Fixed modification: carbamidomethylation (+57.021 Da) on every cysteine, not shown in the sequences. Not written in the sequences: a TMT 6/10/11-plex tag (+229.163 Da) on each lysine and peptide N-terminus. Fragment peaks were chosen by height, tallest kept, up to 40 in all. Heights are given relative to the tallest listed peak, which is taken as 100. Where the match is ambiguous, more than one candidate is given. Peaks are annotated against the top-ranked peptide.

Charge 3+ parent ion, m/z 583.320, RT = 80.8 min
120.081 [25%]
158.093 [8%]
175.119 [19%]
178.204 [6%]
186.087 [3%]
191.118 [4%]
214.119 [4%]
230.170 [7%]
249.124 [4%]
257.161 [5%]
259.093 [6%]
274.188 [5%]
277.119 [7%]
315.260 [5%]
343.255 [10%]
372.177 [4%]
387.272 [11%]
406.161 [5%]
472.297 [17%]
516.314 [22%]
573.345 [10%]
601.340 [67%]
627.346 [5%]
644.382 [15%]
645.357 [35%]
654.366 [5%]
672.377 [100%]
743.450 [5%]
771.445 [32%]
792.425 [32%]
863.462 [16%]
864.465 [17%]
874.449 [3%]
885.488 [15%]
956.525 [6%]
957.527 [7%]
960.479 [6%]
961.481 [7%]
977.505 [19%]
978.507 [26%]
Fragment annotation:
* 672.377 = b4
* 601.340 = b3
* 645.357 = y5
* 792.425 = y6
* 771.445 = b5
* 120.081 = imm F
* 516.314 = y4
* 175.119 = y1
* 977.505 = y8
* 864.465 = y7 isotope
* 472.297 = b2
* 863.462 = y7
* 885.488 = b6
* 644.382 = a4
* 387.272 = y3
* 573.345 = a3
* 343.255 = b1
* 158.093 = y1-NH3
* 230.170 = whole tag
* 277.119 = int. FE
* 961.481 = y8-NH3 isotope
* 957.527 = b7 isotope
* 956.525 = b7
* 960.479 = y8-NH3
* 259.093 = int. EE
* 654.366 = b4-H2O
* 627.346 = y5-H2O
* 274.188 = y2
* 257.161 = y2-NH3
* 315.260 = a1
* 743.450 = a5
* 406.161 = int. FEE
* 214.119 = int. VN
* 249.124 = int. FE-CO
* 372.177 = int. EEL
* 186.087 = int. NA
Best match: IEEAVNAFEELVR (prob. 0.99)
Calculated monoisotopic mass: 1746.9355 Da | Matched intensity: 94% | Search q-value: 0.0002 | Protein: Aspartyl/asparaginyl beta-hydroxylase (Asph, Q8BSY0) | Residues: 340-352 | Species: Mus musculus | Observed mass: 1746.938 Da | Order not shown by the fragments: none

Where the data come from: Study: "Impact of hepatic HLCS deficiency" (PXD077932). Source organism: Mus musculus. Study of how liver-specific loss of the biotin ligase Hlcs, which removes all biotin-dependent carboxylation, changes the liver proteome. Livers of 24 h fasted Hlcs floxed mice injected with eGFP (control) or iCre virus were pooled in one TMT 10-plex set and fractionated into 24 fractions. Experimental condition: run type: fraction series; material: liver; genotype: Hlcs floxed; time: 24 h fasted; tmt mix: eGFP-injected control and iCre-injected Hlcs liver knockout; fraction: 7. The sample was digested using trypsin. Which instrument and fragmentation? Orbitrap Fusion Lumos and HCD.